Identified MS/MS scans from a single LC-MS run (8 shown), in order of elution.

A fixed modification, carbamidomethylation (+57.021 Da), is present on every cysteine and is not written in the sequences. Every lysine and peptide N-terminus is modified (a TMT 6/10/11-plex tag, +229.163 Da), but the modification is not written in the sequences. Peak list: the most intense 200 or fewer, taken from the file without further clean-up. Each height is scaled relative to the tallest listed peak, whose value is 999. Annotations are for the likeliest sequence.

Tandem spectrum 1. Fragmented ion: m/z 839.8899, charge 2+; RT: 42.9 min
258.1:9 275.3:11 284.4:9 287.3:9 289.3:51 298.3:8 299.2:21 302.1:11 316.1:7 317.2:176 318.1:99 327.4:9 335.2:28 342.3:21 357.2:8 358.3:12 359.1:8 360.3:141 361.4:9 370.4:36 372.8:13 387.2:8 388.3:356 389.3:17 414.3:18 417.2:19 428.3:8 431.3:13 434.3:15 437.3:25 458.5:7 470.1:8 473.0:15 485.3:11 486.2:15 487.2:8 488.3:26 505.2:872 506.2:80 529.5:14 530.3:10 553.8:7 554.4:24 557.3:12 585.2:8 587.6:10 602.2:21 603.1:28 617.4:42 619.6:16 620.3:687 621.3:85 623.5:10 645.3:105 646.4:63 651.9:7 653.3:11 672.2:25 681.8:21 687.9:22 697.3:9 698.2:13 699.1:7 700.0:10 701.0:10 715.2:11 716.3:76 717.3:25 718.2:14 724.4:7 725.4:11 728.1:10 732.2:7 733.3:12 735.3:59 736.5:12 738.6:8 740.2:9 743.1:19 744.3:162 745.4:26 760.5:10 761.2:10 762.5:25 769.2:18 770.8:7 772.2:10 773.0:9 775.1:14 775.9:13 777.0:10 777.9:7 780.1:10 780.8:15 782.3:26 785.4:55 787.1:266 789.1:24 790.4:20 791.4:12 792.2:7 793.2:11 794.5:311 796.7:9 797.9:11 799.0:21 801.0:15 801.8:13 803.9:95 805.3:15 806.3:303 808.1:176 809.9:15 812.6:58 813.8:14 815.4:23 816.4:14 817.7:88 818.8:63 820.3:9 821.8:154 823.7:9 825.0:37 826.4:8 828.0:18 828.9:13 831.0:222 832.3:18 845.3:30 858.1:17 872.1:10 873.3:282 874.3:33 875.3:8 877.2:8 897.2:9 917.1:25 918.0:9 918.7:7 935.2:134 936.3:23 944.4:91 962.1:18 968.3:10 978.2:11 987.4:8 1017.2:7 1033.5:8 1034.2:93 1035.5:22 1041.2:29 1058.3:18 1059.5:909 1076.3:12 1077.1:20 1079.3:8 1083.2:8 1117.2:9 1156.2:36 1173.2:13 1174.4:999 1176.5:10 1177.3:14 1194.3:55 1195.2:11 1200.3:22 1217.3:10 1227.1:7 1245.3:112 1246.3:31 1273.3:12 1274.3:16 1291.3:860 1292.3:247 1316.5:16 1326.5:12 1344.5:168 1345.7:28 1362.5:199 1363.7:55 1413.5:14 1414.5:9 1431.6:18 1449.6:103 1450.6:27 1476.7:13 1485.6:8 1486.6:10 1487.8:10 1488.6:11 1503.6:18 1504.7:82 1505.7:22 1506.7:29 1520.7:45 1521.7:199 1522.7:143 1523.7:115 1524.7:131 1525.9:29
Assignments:
y2 335.2
y4 505.2
y5 620.3
y6 735.3
y7 806.3
y8 935.2
y9 1034.2
y11 1291.3
y12 1362.5
y12^2 681.8
b1 317.2
b2 388.3
b4 645.3
b5 744.3
b6 873.3
b7 944.4
b8 1059.5
b9 1174.4
b10 1245.3
b11 1344.5
b12 1504.7
y5-18 602.2
y5-17 603.1
y7-17 789.1
a1 289.3
a2 360.3
a5 716.3
p-18^2 831.0
b2 13C 389.3
y4 13C 506.2
y5 13C 621.3
y6 13C 736.5
b5 13C 745.4
b6 13C 874.3
y8 13C 936.3
b10 13C 1246.3
y11 13C 1292.3
b11 13C 1345.7
y12 13C 1363.7
b12 13C 1505.7
Candidates:
1) SAPCVEADDAVCR	near certain
Mods: only the fixed ones
Intensity explained: 65%
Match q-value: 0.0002
Species: Homo sapiens

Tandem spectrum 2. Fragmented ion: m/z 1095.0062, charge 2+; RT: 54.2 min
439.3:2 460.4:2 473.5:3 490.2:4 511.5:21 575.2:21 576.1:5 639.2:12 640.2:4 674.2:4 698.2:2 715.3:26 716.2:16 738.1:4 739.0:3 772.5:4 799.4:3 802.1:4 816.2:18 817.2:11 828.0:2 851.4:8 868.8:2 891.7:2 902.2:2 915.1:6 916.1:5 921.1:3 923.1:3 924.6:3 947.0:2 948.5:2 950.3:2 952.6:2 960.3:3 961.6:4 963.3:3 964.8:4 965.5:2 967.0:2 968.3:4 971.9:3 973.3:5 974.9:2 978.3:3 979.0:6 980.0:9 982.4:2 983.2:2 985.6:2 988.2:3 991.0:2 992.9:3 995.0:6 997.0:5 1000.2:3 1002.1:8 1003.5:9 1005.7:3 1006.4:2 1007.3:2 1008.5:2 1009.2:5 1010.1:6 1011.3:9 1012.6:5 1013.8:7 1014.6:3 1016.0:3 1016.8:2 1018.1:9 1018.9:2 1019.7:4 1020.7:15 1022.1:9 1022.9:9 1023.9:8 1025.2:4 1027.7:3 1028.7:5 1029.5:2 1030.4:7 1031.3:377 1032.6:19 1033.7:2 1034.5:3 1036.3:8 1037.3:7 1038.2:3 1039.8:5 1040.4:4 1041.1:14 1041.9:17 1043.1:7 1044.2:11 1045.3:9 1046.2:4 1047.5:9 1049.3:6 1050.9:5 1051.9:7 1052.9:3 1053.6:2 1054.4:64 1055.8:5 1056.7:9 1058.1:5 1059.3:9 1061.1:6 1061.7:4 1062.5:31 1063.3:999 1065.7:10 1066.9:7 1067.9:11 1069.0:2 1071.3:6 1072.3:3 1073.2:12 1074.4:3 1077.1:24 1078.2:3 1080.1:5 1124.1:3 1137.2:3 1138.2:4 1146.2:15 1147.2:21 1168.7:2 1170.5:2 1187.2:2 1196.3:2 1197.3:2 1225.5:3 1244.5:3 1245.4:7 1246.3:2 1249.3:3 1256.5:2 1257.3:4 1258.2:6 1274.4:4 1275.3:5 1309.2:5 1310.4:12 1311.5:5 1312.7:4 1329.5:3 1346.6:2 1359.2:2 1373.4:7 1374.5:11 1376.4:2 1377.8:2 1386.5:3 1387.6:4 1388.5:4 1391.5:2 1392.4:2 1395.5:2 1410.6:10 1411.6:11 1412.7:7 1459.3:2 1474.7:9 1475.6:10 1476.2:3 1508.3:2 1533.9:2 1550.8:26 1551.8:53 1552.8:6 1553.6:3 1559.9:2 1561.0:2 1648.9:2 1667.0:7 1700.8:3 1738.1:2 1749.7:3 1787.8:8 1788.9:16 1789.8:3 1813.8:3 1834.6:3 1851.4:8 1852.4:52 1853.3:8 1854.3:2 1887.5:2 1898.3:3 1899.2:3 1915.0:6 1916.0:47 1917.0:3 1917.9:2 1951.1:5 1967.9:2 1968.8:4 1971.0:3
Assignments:
y6 715.3
y14 1550.8
b15 1916.0
y6 13C 716.2
b15 13C 1917.0
Candidates:
1) M(ox)M(ox)DYLQGSGETPQTDVR	very likely
Mods: oxidation on M1 and oxidation on M2
Intensity explained: 4%
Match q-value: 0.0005
Species: Homo sapiens

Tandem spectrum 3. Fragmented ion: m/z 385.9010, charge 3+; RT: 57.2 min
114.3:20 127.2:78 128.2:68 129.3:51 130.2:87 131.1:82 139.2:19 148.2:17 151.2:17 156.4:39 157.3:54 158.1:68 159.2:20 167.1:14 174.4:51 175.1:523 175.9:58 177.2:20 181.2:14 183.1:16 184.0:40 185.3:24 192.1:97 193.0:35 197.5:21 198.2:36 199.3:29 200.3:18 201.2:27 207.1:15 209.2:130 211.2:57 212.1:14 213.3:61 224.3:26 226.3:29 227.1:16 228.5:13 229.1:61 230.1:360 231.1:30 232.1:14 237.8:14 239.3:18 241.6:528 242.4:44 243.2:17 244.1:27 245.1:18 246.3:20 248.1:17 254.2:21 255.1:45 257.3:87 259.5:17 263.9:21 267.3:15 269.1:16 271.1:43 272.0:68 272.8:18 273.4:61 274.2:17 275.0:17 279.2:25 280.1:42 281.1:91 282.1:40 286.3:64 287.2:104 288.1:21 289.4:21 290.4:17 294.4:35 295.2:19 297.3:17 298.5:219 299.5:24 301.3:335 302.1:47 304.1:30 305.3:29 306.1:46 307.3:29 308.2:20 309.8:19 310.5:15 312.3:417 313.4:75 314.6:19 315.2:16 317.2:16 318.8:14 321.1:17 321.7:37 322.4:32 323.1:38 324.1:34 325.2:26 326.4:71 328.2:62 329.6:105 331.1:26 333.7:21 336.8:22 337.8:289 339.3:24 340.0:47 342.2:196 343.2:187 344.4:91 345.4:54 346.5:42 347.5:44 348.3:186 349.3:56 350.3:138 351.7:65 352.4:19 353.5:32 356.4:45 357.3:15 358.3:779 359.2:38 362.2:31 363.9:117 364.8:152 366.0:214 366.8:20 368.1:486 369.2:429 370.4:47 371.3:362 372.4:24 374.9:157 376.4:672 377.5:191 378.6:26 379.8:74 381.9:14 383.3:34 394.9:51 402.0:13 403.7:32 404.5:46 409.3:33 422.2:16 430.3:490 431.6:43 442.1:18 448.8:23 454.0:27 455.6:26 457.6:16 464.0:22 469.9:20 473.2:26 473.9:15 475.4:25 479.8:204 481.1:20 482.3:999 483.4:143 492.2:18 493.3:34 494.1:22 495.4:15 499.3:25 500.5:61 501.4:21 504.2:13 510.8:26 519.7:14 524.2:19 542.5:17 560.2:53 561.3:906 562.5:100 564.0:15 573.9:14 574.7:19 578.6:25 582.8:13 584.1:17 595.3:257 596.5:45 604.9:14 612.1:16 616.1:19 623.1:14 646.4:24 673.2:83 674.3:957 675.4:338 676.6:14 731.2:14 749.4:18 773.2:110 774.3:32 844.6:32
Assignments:
y1 175.1
y2 312.3
y3 383.3
y3^2 192.1
y4 482.3
y4^2 241.6
y5 595.3
y5^2 298.5
y6^2 363.9
b2 430.3
b3 561.3
b4 674.3
b4^2 337.8
y4 13C 483.4
b4 13C 675.4
Candidates:
1) SIMLVAHR	near certain
Mods: only the fixed ones
Intensity explained: 37%
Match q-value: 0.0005
Species: Homo sapiens

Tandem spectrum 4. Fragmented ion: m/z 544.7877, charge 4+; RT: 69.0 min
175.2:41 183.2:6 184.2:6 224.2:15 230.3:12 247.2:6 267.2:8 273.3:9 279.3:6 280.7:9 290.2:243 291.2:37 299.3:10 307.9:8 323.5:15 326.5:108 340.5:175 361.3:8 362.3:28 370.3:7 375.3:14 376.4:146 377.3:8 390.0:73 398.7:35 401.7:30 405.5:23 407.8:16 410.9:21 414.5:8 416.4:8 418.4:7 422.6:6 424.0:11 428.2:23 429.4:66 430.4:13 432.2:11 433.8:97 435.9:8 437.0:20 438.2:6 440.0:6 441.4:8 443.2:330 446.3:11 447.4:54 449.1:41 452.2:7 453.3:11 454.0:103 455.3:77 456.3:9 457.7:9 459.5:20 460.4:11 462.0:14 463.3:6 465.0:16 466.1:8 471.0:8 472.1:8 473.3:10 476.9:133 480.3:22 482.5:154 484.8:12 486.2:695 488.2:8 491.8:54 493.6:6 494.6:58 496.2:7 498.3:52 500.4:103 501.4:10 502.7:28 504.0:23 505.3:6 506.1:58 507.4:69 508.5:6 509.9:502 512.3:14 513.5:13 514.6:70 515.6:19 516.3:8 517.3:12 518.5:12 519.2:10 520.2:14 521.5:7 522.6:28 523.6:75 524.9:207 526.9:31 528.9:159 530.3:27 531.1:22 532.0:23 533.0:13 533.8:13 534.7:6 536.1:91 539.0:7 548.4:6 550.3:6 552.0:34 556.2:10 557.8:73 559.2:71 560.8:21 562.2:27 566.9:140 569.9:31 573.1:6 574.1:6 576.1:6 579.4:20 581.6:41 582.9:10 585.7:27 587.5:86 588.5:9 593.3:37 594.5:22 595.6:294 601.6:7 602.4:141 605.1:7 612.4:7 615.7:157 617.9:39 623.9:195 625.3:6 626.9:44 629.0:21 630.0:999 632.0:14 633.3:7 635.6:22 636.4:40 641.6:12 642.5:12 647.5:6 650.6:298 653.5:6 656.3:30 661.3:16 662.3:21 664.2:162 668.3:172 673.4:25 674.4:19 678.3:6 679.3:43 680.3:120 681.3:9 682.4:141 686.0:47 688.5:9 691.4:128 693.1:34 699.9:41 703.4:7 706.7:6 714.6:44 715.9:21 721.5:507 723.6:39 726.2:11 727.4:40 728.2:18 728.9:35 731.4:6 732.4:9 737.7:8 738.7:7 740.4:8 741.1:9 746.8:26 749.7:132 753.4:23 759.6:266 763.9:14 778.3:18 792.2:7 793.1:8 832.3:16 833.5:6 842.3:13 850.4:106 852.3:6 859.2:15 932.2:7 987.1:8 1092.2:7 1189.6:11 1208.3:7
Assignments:
y1 175.2
y2 290.2
y5 593.3
y6 650.6
y7 721.5
y8 850.4
y13^2 699.9
y14^2 749.7
y14^3 500.4
b2 429.4
b4^2 340.5
b6^2 454.0
b7^2 482.5
b9^2 595.6
b10^2 664.2
b10^3 443.2
b11^3 486.2
b12^3 509.9
b13^3 528.9
b16^3 630.0
b17^3 668.3
a3 514.6
b2 13C 430.4
Candidates:
1) AQLHVQGLLHEAGSTDDR	near certain
Mods: only the fixed ones
Intensity explained: 51%
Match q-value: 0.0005
Species: Homo sapiens

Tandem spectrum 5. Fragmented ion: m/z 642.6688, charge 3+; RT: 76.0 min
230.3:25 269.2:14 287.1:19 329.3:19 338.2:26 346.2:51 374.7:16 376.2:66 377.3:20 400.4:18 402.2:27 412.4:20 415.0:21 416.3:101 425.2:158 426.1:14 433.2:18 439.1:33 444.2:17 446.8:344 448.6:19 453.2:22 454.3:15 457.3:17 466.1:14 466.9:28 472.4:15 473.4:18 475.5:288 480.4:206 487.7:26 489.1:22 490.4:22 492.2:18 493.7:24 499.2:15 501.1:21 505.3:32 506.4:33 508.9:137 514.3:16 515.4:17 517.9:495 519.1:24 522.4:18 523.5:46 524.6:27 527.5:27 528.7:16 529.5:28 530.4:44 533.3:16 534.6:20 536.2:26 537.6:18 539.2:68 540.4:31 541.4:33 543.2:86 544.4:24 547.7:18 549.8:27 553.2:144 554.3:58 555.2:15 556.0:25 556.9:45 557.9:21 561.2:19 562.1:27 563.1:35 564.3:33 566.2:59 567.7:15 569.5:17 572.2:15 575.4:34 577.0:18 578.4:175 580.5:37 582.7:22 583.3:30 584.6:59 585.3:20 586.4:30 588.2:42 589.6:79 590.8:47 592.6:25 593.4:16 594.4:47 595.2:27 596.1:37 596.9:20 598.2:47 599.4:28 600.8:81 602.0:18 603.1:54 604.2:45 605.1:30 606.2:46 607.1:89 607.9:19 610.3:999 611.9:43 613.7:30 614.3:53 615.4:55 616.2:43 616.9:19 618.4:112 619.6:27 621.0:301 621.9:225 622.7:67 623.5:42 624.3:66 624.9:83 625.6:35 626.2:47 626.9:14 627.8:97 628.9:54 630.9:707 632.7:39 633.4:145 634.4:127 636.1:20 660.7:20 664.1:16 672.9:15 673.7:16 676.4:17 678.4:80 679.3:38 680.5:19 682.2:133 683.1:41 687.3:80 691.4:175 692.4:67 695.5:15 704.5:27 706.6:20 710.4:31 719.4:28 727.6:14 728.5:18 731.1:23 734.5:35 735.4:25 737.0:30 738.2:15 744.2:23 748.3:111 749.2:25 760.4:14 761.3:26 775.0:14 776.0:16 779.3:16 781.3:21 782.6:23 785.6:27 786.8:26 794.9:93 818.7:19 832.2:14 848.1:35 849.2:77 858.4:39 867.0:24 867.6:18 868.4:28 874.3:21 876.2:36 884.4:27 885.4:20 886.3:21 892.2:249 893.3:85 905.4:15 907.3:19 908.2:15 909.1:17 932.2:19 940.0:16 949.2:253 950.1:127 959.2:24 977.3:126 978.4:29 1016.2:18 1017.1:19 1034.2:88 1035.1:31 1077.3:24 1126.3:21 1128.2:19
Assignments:
y2 338.2
y3 439.1
y4 553.2
y5 682.2
y7 892.2
y7^2 446.8
y8 949.2
y8^2 475.5
y11^2 618.4
b2 415.0
b3 578.4
b4 691.4
b5 748.3
b6^2 425.2
b7 977.3
b8 1034.2
b8^2 517.9
b13^2 794.9
b7-18^2 480.4
b8-18^2 508.9
b11-18^2 678.4
y4 13C 554.3
y5 13C 683.1
b4 13C 692.4
b5 13C 749.2
y7 13C 893.3
y8 13C 950.1
b7 13C 978.4
b8 13C 1035.1
Candidates:
1) NAYIGTQGPLENTYR	near certain
Mods: only the fixed ones
Intensity explained: 34%
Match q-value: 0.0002
Species: Homo sapiens

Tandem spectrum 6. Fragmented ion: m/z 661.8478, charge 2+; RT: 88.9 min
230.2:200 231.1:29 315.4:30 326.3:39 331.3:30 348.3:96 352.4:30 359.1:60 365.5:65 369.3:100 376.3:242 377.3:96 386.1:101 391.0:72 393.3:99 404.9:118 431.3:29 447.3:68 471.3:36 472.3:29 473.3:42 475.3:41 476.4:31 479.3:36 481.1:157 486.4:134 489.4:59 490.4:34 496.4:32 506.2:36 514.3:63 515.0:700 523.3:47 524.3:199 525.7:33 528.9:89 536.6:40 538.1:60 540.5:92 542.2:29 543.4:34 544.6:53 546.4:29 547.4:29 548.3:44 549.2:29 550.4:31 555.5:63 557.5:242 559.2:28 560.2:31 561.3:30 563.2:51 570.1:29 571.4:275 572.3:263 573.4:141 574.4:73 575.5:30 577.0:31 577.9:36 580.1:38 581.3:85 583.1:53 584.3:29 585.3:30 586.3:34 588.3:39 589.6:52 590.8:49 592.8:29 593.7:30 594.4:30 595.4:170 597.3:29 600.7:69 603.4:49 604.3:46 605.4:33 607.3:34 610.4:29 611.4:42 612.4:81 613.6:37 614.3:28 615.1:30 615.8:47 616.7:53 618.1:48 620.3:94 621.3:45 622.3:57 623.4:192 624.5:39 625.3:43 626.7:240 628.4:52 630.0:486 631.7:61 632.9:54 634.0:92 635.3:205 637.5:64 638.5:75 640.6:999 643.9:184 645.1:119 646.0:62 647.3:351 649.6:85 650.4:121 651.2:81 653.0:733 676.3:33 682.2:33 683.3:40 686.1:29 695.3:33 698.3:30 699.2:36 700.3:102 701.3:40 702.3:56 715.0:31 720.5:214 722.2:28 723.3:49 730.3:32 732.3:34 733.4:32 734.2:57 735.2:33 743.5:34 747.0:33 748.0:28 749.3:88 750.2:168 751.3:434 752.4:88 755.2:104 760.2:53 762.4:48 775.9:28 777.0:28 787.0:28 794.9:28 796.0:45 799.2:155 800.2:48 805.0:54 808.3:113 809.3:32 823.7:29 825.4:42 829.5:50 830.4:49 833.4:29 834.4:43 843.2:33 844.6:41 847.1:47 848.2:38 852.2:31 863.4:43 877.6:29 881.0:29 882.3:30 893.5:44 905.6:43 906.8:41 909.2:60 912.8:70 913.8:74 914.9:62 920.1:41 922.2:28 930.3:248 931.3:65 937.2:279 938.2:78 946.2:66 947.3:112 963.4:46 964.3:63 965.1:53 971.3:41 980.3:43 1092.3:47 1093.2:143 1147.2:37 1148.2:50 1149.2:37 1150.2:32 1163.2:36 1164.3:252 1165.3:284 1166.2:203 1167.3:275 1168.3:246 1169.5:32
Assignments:
y4 386.1
y6 700.3
y7 799.2
y8 930.3
b1 393.3
b2 524.3
b3 623.4
b4 751.3
b2-18 506.2
a3 595.4
p-18^2 653.0
b3 13C 624.5
y6 13C 701.3
b4 13C 752.4
y7 13C 800.2
y8 13C 931.3
Candidates:
1) YMVQWPGGR	near certain
Mods: only the fixed ones
Intensity explained: 16%
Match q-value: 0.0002
Species: Homo sapiens

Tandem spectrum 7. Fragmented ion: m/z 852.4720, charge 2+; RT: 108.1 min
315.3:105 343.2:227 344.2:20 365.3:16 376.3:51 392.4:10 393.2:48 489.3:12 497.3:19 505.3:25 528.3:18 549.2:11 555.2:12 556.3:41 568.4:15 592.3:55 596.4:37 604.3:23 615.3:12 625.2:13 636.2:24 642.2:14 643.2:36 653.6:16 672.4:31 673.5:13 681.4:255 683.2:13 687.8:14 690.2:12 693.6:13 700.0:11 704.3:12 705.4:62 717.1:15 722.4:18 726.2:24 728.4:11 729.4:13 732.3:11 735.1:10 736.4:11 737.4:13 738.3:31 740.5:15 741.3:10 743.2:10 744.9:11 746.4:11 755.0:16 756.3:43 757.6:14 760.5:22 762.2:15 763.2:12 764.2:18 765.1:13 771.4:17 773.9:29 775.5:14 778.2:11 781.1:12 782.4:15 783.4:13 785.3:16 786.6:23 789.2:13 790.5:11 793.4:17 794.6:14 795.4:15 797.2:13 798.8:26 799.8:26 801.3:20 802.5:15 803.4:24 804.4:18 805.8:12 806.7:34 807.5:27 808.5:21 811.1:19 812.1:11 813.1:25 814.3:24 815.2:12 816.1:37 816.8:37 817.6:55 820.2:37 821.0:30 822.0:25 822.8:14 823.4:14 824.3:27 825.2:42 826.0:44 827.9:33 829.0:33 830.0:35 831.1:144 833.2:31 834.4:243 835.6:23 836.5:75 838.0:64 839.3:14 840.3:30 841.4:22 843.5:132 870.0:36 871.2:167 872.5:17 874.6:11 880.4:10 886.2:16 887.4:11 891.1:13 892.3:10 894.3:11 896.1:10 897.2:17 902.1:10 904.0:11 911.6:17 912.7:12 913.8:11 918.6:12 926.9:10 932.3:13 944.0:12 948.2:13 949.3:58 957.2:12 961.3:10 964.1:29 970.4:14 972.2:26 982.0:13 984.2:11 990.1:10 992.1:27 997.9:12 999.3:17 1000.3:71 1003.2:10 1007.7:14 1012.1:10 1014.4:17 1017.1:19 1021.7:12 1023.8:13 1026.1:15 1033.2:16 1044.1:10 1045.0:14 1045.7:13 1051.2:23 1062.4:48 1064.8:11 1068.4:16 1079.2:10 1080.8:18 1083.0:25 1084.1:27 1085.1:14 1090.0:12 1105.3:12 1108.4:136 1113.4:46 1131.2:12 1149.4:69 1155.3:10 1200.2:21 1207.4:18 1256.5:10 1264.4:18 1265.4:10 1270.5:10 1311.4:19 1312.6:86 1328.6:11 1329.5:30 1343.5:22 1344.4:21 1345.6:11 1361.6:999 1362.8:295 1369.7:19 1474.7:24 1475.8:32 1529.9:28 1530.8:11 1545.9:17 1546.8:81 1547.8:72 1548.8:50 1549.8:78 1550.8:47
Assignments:
y5 636.2
y10 1108.4
y13 1361.6
y13^2 681.4
b1 343.2
b4 596.4
b13 1529.9
y7-17 834.4
y13-18 1343.5
a1 315.3
p-18^2 843.5
y13-18 13C 1344.4
y13 13C 1362.8
b13 13C 1530.8
Candidates:
1) IPGVGSLSQSTICR	near certain
Mods: only the fixed ones
Intensity explained: 37%
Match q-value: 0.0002

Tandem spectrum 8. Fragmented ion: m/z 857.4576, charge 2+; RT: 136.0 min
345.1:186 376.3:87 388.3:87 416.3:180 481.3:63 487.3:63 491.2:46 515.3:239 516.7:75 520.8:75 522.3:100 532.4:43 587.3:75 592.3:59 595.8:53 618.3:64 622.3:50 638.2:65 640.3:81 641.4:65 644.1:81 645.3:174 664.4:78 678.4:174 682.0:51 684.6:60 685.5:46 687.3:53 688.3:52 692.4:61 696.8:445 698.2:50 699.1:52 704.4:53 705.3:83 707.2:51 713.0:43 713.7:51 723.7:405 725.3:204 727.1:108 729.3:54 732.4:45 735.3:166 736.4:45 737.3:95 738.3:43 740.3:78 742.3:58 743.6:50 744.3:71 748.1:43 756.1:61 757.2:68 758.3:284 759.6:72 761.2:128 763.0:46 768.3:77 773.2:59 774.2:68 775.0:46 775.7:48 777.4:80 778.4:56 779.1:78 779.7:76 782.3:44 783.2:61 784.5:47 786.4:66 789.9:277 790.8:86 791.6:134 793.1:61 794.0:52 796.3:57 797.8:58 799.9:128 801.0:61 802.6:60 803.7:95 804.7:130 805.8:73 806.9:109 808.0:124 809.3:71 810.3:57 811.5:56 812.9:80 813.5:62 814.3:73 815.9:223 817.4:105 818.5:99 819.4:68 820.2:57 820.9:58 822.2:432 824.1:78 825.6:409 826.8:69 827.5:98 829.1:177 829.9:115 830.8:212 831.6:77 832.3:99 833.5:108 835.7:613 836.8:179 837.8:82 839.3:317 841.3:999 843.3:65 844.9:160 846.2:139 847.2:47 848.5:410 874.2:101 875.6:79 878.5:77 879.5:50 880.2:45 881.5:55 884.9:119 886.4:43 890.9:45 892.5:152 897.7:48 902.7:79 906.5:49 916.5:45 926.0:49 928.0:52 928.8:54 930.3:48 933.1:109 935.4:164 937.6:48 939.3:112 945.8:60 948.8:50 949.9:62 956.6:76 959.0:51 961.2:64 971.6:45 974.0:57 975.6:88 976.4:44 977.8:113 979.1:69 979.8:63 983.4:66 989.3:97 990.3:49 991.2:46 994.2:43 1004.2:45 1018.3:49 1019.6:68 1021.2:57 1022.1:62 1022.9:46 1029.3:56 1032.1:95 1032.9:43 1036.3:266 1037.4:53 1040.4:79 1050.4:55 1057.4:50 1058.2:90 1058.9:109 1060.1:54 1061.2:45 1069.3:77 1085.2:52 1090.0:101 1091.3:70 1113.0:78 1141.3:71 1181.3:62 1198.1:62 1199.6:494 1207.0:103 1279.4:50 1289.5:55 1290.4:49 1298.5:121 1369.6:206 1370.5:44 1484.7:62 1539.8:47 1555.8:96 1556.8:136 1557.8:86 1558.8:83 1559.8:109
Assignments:
y6 664.4
y7 735.3
y8 822.2
y9 935.4
y10 1036.3
y11 1199.6
y12 1298.5
b2 416.3
b3 515.3
b4 678.4
b6 892.5
b13 1539.8
b5-18 761.2
a2 388.3
a3 487.3
b1 or y3 345.1
y13 or b11 1369.6
p-18^2 848.5
y7 13C 736.4
y10 13C 1037.4
Candidates:
1) DAVYTLSAMTSGIR	near certain
Mods: only the fixed ones
Intensity explained: 18%
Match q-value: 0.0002
Species: Homo sapiens

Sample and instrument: Sample: Homo sapiens. The study tests whether modulating Wnt signalling (WNT3A, WNT4, WNT5A, WNT5B, WNT5A plus WNT5B, or the tankyrase inhibitor G007-LK) helps hiPSC-derived stage 7 insulin-producing cells mature toward adult human islets. Cells from three hiPSC lines at stages S6, S7 day 7, S7 day 14 and Wnt-modulated S7 cells, together with pooled adult human islets, were compared by TMT 11-plex global proteomics. Each LC-MS run is one basic-pH fraction of a multiplexed pool, so each run holds all conditions. Enzyme: trypsin. Mass spectrometer: Orbitrap Fusion. Fragmentation method: CID. Fragment tolerance: 0.5 m/z.